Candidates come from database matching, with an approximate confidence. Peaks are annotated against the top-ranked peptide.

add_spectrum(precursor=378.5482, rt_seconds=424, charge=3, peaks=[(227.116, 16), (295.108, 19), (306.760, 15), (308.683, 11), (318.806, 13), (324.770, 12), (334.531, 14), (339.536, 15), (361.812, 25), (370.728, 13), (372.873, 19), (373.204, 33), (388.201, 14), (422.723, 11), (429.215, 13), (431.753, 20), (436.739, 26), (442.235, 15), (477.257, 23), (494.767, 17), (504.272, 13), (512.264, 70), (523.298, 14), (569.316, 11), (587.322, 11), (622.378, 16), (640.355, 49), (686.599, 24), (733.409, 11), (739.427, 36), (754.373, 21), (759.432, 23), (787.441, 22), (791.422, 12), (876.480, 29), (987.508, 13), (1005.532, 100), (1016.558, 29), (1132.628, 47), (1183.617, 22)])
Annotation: 227.116 is y(2), 372.873 is precursor-NH3(3+), 477.257 is b(4)-NH3, 494.767 is y(8)-NH3(2+), 512.264 is y(4), 622.378 is b(5), 640.355 is y(5), 739.427 is y(6), 791.422 is b(6)-NH3, 876.480 is y(7), 987.508 is y(8)-H2O, 1005.532 is y(8)
Candidate peptides:
- KEHVKWVHA, probability 99%
Formula: C53H80N16O12
Theoretical neutral mass: 1132.6142 Da
Mass error: +7.6 ppm
Intensity explained: 44%
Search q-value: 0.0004
Taxon: Homo sapiens
Precursor neutral mass: 1132.623 Da

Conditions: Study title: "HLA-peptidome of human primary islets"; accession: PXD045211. Taxonomy: Homo sapiens. Experimental condition: material: pancreatic islets; clinical group: non-diabetic donor; treatment: none (untreated); extract: HLA class I-bound peptides (W6/32 immunoprecipitation). Digestion enzyme: none used. Instrument used: timsTOF SCP.